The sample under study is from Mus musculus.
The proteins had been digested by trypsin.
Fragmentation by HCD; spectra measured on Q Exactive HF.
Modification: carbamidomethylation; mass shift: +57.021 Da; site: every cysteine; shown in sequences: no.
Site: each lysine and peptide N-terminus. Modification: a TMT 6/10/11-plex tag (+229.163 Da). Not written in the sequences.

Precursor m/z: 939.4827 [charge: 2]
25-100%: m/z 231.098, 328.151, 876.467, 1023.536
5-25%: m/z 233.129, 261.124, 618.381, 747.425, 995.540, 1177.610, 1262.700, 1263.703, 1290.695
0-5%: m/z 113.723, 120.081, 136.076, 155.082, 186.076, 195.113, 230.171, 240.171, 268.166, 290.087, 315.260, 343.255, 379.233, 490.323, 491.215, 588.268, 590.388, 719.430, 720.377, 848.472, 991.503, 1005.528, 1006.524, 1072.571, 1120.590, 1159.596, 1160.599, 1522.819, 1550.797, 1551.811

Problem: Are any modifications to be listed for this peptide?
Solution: No modification to report.

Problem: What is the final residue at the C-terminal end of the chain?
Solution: Aspartate, written D.

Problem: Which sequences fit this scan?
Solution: LFQEEFPGIPYPPD, 99%

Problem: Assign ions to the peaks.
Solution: y2+ = 231.098; y3+ = 328.151; y4+ = 491.215; y5+ = 588.268; b1+ = 343.255; b2+ = 490.323; b3+ = 618.381; b4+ = 747.425; b5+ = 876.467; b6+ = 1023.536; b7+ = 1120.590; b8+ = 1177.610; b9+ = 1290.695; b6-H2O+ = 1005.528; b8-H2O+ = 1159.596; a1+ = 315.260; a3+ = 590.388; a4+ = 719.430; a5+ = 848.472; a6+ = 995.540; a9+ = 1262.700; PG internal = 155.082; PP internal = 195.113; PY-CO internal = 233.129; PY internal = 261.124; PGI internal = 268.166; F immonium = 120.081; Y immonium = 136.076; whole tag = 230.171; b6-H2O+ isotope = 1006.524; b8-H2O+ isotope = 1160.599; a9+ isotope = 1263.703

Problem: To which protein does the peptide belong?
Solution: Hemopexin (Hpx, Q91X72), residues 130 to 143 (not unique: other genes encoding it, 1).

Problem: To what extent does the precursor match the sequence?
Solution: Theoretical m/z 939.4798; mass error +3.1 ppm.

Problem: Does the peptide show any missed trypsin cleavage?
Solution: The peptide contains none.